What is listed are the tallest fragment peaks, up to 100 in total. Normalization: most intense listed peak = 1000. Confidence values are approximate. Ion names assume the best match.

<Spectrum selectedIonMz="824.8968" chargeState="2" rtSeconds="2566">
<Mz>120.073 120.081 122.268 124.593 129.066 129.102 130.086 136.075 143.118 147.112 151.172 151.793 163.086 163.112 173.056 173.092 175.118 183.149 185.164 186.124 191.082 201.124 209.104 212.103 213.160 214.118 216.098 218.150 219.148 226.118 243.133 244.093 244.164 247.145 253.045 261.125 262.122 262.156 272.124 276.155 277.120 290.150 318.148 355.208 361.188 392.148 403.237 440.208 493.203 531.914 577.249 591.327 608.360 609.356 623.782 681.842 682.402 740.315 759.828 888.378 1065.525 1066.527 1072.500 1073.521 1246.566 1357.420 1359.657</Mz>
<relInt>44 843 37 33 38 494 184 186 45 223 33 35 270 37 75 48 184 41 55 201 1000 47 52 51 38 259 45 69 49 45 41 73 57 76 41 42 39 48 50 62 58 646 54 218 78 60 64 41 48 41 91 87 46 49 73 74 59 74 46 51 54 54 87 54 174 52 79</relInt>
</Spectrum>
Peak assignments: 120.081 (imm(F)), 129.102 (y1-H2O), 130.086 (y1-NH3), 136.075 (imm(Y)), 147.112 (y1), 163.086 (a1), 173.056 (int(GD)), 185.164 (int(VL-CO)), 186.124 (int(GK)), 191.082 (b1), 201.124 (int(LS)), 213.160 (int(VL)), 262.156 (a2), 276.155 (y2), 290.150 (b2), 403.237 (b3), 577.249 (y5), 623.782 (y11^2), 740.315 (y6), 1072.500 (y9), 1246.566 (y11), 1359.657 (y12)
Best candidate: (+43.01)-FVLSSGKFYGDEEK
Confidence: high, 99%
Modified residues: carbamylation on the N-terminus; Molecular formula: C75H109N17O25; Precursor mass error: +0.6 ppm; Share of listed intensity explained: 64%; Bond coverage: 8 of 13; From protein: Calreticulin (CALR, P27797); Protein's organism: Homo sapiens; Observed mass: 1647.779 Da

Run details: The sample comes from Homo sapiens. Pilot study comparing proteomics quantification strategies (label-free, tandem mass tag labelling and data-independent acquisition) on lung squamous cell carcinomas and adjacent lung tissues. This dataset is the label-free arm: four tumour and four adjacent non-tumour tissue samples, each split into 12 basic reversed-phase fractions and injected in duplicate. Conditions of this sample: material: lung tissue; clinical group: lung squamous cell carcinoma tumor; method: label-free LC-MS/MS, Q Exactive, basic reversed-phase fractionation; fraction: bRPLC fraction 09. Protein digestion was performed with trypsin. These are HCD spectra.